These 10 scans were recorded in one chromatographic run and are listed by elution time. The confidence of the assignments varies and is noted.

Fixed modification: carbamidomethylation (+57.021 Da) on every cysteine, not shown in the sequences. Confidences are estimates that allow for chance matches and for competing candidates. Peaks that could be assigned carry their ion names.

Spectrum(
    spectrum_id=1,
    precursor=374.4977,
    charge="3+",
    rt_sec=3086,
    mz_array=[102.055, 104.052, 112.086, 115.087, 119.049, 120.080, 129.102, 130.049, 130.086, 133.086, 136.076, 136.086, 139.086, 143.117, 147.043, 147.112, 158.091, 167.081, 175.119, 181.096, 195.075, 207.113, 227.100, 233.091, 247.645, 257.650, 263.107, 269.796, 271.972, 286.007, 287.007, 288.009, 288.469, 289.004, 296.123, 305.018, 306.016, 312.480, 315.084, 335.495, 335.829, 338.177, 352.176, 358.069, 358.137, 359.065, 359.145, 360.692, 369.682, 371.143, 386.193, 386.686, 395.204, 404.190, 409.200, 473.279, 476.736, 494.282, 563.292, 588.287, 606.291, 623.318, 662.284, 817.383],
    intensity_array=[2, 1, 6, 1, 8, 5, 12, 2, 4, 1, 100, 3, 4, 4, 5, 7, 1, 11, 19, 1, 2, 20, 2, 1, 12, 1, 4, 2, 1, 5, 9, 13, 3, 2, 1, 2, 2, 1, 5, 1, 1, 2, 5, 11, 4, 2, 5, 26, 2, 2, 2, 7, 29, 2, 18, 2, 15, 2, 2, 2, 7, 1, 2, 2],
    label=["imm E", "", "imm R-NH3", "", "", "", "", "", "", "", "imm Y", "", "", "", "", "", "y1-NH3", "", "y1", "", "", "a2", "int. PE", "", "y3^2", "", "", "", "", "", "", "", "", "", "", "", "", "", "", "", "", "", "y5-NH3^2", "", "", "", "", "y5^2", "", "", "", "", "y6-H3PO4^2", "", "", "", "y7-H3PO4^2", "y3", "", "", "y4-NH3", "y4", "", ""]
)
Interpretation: AYS[Phospho]PEYRR [99%]

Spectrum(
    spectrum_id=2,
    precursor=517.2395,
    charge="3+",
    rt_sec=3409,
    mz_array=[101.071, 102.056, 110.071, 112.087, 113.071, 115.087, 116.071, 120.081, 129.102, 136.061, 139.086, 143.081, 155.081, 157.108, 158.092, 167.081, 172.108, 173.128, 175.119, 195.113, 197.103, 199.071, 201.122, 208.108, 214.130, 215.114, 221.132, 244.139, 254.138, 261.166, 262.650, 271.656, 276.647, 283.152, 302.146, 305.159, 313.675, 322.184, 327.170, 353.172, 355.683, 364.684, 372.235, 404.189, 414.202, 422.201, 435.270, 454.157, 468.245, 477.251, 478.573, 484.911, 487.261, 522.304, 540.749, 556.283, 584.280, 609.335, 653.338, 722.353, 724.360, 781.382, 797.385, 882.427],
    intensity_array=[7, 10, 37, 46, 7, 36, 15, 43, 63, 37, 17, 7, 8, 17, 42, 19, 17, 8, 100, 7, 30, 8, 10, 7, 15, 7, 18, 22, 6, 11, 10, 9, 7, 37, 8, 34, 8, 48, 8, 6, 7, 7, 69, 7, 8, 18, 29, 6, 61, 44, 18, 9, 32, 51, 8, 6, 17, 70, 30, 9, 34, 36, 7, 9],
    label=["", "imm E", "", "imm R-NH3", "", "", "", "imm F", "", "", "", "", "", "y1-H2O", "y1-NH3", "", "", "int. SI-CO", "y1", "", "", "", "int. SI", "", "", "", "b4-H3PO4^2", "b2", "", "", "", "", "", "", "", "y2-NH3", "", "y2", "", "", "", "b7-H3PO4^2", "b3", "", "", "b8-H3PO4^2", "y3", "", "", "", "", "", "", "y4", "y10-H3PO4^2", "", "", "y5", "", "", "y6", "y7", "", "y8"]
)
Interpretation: RSKS[Phospho]ETGDSSIFR [95%]

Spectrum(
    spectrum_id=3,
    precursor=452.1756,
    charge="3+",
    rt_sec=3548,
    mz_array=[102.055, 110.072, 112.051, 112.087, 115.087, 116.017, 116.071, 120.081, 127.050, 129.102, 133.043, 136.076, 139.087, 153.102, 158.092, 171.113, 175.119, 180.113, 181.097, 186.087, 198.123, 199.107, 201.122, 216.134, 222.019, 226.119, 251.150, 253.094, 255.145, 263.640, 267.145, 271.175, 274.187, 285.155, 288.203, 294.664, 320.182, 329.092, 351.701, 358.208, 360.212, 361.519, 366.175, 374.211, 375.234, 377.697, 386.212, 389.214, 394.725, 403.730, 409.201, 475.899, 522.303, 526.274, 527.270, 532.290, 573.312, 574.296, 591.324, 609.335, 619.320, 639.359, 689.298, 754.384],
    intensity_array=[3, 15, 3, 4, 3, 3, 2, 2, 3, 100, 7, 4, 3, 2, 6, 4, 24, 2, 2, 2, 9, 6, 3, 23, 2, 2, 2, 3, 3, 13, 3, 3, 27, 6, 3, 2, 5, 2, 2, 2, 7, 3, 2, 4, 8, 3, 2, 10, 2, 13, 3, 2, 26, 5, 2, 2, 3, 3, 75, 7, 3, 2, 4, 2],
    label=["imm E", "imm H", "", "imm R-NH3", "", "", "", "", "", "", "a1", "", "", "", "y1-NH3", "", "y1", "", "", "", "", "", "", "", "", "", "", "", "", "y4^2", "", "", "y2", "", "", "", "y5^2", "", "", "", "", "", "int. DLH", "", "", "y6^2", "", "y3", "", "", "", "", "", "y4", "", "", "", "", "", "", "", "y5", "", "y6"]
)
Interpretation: CGS[Phospho]SEDLHDVR [55%] / CGSS[Phospho]EDLHDVR [40%]
The doubt is over which residue is modified.

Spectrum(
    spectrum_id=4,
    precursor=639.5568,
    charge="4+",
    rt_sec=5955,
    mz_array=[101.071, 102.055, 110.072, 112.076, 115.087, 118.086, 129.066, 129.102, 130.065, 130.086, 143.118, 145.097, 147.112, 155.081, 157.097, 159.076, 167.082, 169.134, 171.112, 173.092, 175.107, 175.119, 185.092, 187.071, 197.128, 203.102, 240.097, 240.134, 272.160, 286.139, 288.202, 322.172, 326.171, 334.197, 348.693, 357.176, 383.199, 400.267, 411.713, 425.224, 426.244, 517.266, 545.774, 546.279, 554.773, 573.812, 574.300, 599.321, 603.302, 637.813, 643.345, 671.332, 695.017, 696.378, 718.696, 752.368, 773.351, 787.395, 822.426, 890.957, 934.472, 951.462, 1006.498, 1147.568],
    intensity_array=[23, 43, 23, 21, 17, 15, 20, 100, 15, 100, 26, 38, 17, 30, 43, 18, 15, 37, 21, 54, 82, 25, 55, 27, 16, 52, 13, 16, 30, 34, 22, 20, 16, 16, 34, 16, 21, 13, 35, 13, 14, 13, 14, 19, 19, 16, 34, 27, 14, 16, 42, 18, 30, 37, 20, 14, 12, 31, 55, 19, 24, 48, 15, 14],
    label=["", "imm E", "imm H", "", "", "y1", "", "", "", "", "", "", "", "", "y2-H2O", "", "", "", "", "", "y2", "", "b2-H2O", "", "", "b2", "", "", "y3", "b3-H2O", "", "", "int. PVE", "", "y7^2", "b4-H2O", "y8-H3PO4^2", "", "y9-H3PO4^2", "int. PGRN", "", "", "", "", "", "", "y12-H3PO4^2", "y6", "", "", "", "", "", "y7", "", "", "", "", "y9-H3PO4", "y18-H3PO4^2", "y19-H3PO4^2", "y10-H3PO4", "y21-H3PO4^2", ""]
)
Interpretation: TTTAAGSSHSRPGVPVEGS[Phospho]PGRNPGV [99%]

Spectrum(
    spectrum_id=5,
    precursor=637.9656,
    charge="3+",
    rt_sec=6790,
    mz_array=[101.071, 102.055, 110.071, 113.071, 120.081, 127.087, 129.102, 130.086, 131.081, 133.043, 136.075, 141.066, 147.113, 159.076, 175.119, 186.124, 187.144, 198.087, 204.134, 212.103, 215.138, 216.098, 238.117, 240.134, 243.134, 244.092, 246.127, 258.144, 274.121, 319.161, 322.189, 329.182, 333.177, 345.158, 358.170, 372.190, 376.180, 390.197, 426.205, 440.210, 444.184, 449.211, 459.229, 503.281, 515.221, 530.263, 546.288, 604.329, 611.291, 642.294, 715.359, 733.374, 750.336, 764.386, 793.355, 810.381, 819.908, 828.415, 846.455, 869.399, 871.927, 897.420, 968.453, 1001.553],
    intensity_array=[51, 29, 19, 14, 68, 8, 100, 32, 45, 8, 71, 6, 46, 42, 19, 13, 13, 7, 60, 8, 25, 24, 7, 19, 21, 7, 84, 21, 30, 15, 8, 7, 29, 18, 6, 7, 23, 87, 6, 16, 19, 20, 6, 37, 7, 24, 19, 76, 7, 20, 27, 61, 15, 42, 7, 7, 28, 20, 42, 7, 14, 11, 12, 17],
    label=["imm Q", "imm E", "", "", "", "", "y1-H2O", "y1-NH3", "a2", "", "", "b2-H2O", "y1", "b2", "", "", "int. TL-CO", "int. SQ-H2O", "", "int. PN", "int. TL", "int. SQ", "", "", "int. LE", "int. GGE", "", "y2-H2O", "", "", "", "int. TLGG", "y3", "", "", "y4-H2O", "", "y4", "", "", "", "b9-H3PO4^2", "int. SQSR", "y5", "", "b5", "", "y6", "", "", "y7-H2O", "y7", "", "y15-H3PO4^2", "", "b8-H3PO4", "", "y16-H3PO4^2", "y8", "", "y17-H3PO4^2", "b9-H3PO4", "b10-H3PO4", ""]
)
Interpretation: ASQSRPNS[Phospho]SALETLGGEK [70%] / ASQSRPNSS[Phospho]ALETLGGEK [25%] / ASQS[Phospho]RPNSSALETLGGEK [5%]
The doubt is over which residue is modified.

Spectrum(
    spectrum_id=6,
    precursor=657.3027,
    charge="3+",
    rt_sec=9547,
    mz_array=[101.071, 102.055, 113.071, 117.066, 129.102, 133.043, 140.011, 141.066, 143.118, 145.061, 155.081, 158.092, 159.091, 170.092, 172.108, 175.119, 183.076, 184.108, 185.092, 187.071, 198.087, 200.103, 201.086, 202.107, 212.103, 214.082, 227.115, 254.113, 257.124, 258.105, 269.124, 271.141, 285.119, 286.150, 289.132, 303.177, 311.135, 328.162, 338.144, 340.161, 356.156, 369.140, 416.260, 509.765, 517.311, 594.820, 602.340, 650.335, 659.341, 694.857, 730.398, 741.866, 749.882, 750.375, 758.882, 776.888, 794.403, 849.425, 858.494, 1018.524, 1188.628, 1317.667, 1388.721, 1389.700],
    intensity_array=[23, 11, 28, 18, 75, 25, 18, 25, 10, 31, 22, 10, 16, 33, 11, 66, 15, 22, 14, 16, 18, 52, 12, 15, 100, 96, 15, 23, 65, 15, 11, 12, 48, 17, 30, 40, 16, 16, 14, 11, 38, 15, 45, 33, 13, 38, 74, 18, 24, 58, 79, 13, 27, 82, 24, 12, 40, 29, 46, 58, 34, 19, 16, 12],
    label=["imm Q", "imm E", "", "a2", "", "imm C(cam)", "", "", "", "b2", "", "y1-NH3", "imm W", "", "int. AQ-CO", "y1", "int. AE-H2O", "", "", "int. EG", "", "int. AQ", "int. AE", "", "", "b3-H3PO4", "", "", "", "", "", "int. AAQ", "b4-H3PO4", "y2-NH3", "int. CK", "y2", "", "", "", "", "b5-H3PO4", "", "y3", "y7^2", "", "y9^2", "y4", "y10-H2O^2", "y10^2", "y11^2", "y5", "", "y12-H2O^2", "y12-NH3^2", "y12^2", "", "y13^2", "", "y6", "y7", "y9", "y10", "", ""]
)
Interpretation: SGS[Phospho]AAQAEGLCKQWLQR [85%] / S[Phospho]GSAAQAEGLCKQWLQR [15%]
The doubt is over which residue is modified.

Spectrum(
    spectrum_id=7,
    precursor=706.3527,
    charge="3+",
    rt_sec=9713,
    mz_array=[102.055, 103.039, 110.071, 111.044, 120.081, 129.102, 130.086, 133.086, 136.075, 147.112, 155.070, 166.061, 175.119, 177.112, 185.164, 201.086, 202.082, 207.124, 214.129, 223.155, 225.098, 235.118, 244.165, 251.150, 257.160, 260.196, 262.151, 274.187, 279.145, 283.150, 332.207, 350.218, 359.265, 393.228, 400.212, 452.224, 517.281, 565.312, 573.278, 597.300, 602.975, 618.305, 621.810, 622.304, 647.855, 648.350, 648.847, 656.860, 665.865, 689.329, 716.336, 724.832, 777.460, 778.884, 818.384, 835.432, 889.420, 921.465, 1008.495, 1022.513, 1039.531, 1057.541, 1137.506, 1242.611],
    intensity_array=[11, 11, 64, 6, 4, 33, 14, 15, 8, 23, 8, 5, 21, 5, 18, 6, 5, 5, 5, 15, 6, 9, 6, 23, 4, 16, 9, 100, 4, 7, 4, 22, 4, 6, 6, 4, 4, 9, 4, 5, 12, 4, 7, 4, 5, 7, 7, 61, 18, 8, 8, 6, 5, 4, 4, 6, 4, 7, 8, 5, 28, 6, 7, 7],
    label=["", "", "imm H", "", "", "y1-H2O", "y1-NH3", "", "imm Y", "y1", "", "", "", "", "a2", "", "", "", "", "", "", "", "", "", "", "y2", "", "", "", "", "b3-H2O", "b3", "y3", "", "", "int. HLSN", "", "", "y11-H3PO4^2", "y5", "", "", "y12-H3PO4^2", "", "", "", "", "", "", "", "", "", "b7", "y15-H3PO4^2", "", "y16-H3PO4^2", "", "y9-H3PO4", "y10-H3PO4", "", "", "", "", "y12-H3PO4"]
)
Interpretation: VIHLSNLPHSGYSDS[Phospho]AVLK [80%] / VIHLSNLPHSGYS[Phospho]DSAVLK [15%]
The doubt is over which residue is modified.

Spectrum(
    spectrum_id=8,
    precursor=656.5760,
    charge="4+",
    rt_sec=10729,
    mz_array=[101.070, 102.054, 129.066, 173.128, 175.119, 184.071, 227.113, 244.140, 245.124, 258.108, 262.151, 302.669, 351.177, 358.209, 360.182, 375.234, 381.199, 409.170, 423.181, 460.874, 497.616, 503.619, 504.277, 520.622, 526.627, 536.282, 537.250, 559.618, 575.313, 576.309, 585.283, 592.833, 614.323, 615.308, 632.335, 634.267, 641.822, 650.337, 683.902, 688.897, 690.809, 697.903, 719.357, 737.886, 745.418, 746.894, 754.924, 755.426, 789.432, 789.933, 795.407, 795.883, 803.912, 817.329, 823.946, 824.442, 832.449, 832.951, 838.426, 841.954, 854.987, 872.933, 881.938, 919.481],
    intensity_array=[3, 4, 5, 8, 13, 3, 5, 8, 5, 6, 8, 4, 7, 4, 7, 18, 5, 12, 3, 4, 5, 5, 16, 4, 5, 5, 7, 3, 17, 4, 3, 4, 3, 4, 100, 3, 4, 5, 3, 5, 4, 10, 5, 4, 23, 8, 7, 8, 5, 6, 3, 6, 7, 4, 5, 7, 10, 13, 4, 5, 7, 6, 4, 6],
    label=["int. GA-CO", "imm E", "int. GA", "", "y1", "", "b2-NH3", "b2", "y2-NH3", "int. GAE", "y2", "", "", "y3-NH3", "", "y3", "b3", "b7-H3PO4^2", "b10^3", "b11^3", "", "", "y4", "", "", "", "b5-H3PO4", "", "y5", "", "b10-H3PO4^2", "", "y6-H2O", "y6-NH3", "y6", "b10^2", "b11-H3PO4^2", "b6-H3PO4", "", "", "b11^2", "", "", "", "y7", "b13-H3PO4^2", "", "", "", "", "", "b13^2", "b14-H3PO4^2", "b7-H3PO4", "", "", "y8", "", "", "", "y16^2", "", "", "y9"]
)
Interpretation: SRHS[Phospho]SIS[Phospho]PVRLPLNSSLGAELSR [60%] / SRHSS[Phospho]IS[Phospho]PVRLPLNSSLGAELSR [40%]
The doubt is over which residue is modified.

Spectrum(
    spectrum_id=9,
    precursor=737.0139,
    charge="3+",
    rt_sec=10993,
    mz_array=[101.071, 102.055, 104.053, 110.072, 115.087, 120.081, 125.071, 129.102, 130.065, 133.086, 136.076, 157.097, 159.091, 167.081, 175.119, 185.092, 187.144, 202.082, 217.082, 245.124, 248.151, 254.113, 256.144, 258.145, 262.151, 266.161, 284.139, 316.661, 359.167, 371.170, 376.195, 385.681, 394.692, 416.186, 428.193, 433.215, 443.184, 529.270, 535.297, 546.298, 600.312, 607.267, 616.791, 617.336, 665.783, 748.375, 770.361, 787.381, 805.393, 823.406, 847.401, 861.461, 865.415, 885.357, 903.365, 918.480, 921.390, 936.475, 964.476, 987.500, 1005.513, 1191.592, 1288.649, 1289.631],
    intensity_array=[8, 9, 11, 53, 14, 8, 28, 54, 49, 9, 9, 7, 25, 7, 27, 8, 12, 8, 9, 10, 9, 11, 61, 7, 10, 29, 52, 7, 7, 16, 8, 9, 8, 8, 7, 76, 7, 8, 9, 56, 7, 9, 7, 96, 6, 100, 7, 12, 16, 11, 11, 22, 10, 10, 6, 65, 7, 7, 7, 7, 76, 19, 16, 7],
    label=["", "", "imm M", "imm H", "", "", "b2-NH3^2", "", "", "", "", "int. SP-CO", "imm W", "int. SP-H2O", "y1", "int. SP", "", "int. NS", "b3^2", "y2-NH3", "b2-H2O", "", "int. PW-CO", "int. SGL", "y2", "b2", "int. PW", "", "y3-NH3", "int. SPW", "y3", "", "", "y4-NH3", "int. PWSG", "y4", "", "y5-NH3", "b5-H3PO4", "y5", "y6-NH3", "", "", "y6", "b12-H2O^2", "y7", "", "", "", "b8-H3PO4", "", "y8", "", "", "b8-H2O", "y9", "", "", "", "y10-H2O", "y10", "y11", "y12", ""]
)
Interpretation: HKS[Phospho]SLNSSPWSGLMALGNSR [35%] / HKSS[Phospho]LNSSPWSGLMALGNSR [30%] / HKSSLNSS[Phospho]PWSGLMALGNSR [25%] / HKSSLNS[Phospho]SPWSGLMALGNSR [10%]
The doubt is over which residue is modified.

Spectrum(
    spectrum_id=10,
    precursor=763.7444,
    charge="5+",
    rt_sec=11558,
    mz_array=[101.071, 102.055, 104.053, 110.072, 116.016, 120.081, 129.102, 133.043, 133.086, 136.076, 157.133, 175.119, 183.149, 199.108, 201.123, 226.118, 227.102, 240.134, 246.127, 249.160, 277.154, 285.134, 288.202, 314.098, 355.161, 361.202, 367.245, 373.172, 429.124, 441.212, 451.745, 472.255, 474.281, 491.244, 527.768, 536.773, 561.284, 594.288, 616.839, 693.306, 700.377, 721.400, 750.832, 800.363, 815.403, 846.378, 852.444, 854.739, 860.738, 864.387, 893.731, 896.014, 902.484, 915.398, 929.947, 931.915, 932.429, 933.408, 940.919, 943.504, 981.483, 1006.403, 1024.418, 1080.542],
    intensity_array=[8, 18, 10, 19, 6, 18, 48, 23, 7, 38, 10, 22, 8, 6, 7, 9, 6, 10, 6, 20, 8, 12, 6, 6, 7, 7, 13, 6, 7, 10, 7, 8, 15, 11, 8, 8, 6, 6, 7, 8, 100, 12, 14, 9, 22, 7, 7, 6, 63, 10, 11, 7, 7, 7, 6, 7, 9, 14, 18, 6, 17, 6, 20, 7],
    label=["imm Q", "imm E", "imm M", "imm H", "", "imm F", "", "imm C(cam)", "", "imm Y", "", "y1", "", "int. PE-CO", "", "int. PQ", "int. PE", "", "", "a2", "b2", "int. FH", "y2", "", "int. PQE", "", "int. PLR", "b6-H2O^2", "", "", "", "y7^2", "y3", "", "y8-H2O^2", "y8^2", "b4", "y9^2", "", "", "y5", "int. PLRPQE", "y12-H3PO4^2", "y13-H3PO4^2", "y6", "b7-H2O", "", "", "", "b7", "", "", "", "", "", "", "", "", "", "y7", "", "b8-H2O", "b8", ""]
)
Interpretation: LYFHSDTCLPLRPQEMEVDS[Phospho]EDEKDPEWLR [90%]

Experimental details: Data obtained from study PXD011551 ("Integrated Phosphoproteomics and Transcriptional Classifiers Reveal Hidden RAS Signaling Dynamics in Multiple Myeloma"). Sample organism: Homo sapiens. Conditions of this sample: health: multiple myeloma; strain: AMO-1; extract: phosphopeptide enrichment (Fe3+-IMAC). Protease used: trypsin. How were the spectra acquired? On Q Exactive Plus, using HCD.